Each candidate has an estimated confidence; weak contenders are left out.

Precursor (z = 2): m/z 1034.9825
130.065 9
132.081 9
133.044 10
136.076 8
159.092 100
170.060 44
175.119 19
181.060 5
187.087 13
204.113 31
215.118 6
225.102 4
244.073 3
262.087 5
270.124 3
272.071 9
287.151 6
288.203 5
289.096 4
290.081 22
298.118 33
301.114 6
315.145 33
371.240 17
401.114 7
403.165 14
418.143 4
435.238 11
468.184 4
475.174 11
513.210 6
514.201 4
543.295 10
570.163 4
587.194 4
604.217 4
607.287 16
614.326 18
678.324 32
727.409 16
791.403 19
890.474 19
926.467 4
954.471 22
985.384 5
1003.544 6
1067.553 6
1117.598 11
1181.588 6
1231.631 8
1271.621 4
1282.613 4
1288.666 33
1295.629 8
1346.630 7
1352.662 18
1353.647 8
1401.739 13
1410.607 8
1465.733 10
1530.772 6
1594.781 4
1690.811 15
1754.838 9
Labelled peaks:
  175.119 y1
  288.203 y2
  435.238 y3
  607.287 y5
  678.324 y6
  791.403 y7
  954.471 y8
  1067.553 y9
  1181.588 y10
  1295.629 y11
  1352.662 y12
  1465.733 y13
  1594.781 y14
  1754.838 y15
  315.145 b2
  475.174 b3
  604.217 b4
  371.240 y3-CH4SO
  614.326 y6-CH4SO
  727.409 y7-CH4SO
  890.474 y8-CH4SO
  1117.598 y10-CH4SO
  1288.666 y12-CH4SO
  1401.739 y13-CH4SO
  1690.811 y15-CH4SO
  298.118 b2-NH3
  587.194 b4-NH3
  985.384 b8-NH3
  287.151 a2
  262.087 internal C(+57.02)E-CO
  272.071 internal C(+57.02)E-H2O
  289.096 internal QC(+57.02)
  290.081 internal C(+57.02)E
  403.165 internal C(+57.02)EL
  133.044 C(cam) immonium
  136.076 Y immonium
  159.092 W immonium
Candidates:
  WQC(+57.02)ELGNNLYIAGDM(+15.99)LR	0.99
Mods: carbamidomethylation on C3 and oxidation on M15
Theoretical neutral mass: 2067.9506 Da
Intensity explained: 73%
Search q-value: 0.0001
Protein's organism: Cupriavidus necator

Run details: Sample: Cupriavidus necator H16. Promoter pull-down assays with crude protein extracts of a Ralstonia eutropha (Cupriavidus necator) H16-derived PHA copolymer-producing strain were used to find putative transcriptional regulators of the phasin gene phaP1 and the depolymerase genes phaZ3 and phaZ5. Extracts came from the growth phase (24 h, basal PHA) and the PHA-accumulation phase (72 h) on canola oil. The peptides result from digestion with trypsin. Recorded on Q Exactive HF. The peak lists were processed by MaxQuant, which moves fragments of known charge to their 1+ m/z.